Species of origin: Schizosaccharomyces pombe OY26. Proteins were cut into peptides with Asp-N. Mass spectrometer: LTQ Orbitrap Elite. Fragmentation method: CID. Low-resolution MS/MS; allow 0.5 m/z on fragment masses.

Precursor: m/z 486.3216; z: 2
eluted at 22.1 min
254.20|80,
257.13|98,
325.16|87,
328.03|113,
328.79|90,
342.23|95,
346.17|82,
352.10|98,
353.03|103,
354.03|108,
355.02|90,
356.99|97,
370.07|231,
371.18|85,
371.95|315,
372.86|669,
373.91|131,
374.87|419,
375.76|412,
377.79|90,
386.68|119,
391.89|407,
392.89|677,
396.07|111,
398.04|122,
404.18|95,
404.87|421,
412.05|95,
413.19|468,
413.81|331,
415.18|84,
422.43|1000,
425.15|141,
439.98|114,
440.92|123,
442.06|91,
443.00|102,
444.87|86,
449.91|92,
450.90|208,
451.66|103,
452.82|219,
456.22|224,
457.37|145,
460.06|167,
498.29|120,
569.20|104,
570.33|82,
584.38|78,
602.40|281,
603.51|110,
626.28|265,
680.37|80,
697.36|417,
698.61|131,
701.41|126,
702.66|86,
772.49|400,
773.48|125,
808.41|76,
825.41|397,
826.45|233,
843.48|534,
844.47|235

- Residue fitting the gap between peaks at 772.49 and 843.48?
  Spacing 70.99 -> alanine (A), residue mass 71.04.

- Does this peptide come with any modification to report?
  No, nothing to report.

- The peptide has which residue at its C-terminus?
  Lysine, written K.

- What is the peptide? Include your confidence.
  * KAAVKAGAKK 99%

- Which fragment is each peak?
  254.20 b3-NH3 | 257.13 y2-H2O | 342.23 a4 | 346.17 y3 | 352.10 b4-H2O | 353.03 b4-NH3 | 370.07 b4 | 422.43 y9(2+) | 498.29 b5 | 569.20 b6 | 584.38 y6-H2O | 602.40 y6 | 603.51 y6 isotope | 626.28 b7 | 680.37 b8-NH3 | 697.36 b8 | 701.41 y7 | 772.49 y8 | 773.48 y8 isotope | 808.41 b9-NH3 | 825.41 b9 | 826.45 b9 isotope | 843.48 y9 | 844.47 y9 isotope

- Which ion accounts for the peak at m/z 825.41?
  m/z 825.41 is b9: the first 9 residues (KAAVKAGAK), charge 1+.

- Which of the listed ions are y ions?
  y3, y6, y7, y8 and y9.

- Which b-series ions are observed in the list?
  b4, b5, b6, b7, b8 and b9.

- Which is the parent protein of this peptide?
  Elongation factor 1-alpha-A (tef101, P0CT53), residues 451 to 460; the same sequence is also encoded elsewhere (other genes: 1).